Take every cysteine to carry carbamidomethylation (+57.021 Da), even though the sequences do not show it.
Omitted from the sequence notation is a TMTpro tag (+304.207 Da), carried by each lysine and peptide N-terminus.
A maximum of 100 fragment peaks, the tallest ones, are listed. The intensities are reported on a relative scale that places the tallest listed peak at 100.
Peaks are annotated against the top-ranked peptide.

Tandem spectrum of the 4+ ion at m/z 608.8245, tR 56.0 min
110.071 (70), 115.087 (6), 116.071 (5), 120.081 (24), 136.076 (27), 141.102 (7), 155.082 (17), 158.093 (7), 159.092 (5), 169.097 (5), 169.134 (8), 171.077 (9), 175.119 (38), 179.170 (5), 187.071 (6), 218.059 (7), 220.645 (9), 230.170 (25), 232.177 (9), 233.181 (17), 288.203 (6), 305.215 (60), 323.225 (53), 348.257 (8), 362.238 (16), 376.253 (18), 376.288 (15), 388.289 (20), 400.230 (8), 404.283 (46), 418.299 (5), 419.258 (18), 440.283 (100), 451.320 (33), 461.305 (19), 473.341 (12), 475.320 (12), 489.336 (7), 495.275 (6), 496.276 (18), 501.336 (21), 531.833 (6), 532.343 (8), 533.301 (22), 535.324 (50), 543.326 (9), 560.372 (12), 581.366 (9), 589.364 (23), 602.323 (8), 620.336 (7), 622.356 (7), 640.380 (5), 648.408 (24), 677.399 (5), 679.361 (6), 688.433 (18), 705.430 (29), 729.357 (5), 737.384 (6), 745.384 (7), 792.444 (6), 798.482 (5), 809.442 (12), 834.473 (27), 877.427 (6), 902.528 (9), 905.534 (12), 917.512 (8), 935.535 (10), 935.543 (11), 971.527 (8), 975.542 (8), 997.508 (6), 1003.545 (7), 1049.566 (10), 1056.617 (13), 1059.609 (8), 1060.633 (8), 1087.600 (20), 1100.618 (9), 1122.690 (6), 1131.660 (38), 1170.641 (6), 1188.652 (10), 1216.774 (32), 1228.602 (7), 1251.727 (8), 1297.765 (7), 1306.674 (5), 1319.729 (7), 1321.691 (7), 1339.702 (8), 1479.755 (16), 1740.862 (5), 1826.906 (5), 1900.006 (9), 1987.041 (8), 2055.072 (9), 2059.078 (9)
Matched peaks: 175.12: y1 +R; 288.20: y2 +I; 543.33: y5 +PGT; 531.83: y7++ +SK; 404.28: b1 +V; 535.32: b2 +M; 648.41: b3 +L; 705.43: b4 +G; 834.47: b5 +E; 1049.57: b7 +TN; 158.09: y1-NH3; 1479.76: y11-H2O; 917.51: b6-H2O; 376.29: a1; 688.43: KPGT internal; 305.22: tag ion
Putative peptide: VMLGETNPADSKPGTIR + a calcium ion in place of two protons (+37.947 Da) (site open)
Match probability: 0.90

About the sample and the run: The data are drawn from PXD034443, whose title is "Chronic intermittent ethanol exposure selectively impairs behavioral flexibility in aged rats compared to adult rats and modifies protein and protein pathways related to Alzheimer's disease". Biological source: Rattus norvegicus. Experimental condition: material: hippocampus; time: aged (70 weeks old at start); tmt mix: ethanol gavage and water gavage rats; fraction: 8. Digestion: trypsin. Instrument for these spectra: Q Exactive HF.